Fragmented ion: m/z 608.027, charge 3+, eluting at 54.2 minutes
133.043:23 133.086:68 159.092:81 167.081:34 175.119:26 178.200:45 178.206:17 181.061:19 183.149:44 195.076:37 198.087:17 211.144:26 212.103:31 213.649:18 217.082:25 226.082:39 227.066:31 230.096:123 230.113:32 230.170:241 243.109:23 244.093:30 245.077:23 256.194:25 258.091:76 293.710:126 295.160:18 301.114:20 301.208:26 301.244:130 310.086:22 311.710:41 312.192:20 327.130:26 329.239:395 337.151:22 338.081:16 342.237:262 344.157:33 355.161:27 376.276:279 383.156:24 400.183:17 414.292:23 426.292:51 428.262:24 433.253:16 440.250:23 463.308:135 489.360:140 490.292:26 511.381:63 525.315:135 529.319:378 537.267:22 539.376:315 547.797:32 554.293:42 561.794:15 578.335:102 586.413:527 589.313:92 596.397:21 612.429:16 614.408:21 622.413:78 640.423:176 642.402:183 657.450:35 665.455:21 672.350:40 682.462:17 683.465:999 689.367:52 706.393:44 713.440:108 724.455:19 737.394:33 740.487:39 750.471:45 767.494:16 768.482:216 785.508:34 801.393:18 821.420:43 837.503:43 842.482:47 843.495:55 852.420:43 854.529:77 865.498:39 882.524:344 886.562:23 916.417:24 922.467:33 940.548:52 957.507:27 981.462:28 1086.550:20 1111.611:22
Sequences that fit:
* [TMT6plex]-VPITQNPC[Carbamidomethyl]PPLK[TMT6plex], 0.99
Modifications: a TMT 6/10/11-plex tag on the N-terminus, carbamidomethylation on C8 and a TMT 6/10/11-plex tag on K12; Chemical formula: C77[13C]8H142N18[15N]2O21S; Calculated monoisotopic mass: 1821.0588 Da; Explained intensity: 65%; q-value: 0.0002; Observed mass: 1821.059 Da
Explained peaks:
133.043 Imm-C(cam)
183.149 internal-PI-CO
211.144 internal-PI
212.103 internal-NP
230.096 internal-PC[Carbamidomethyl]-CO
230.113 internal-TQ
230.170 intact tag
243.109 internal-QN
258.091 internal-PC[Carbamidomethyl]
293.710 y3++
301.244 a1
312.192 internal-PIT
329.239 b1
342.237 y4++
344.157 internal-TQN
376.276 y1
426.292 b2
440.250 internal-PITQ
489.360 y2
511.381 a3
539.376 b3
554.293 internal-PITQN
586.413 y3
612.429 a4
622.413 b4-H2O
640.423 b4
665.455 y4-H2O
683.465 y4
740.487 a5
750.471 b5-H2O
768.482 b5
843.495 y5
854.529 a6
865.498 b6-NH3
882.524 b6
940.548 y6

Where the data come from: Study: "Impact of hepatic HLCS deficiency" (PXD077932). Sampled organism(s): Mus musculus. Enzyme: trypsin. Mass spectrometer Orbitrap Fusion Lumos, fragmentation HCD.